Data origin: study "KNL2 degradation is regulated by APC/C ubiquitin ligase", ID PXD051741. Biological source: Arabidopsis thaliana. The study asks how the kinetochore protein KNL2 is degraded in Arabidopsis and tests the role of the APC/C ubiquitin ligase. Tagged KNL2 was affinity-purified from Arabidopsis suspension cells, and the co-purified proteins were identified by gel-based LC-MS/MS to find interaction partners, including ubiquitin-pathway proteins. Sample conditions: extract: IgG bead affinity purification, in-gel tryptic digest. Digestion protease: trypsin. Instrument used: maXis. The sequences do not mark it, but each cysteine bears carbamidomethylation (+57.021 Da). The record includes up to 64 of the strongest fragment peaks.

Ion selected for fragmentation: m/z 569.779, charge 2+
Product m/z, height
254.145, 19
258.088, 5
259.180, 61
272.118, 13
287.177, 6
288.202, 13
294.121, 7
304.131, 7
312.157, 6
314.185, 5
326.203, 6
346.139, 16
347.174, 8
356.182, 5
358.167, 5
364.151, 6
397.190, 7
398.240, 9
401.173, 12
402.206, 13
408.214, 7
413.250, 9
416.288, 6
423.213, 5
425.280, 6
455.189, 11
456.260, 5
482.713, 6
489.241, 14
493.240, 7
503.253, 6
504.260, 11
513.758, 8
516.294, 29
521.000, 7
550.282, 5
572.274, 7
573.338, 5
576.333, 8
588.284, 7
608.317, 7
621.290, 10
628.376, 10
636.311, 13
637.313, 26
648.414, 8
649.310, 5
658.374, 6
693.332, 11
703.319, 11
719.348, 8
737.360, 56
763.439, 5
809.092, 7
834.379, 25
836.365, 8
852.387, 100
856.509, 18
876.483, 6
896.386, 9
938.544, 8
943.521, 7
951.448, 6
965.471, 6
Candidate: [Delta:H(2)C(2)]-FLDTFAQDR (confidence 85%); another sequence or form (confidence 15%)
PTMs: an acetaldehyde adduct on the N-terminus | Bond coverage: 5 of 8 | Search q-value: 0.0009 | Measured neutral mass: 1137.543 Da | Order not shown by the fragments: A6-R9
What each peak is:
mz,ion
489.241,y4+
636.311,y5+
737.360,y6+
852.387,y7+
965.471,y8+
287.177,b2+
402.206,b3+
503.253,b4+
401.173,y3-NH3+
719.348,y6-H2O+
834.379,y7-H2O+
259.180,a2+
346.139,int. DTF-H2O
347.174,int. FAQ
364.151,int. DTF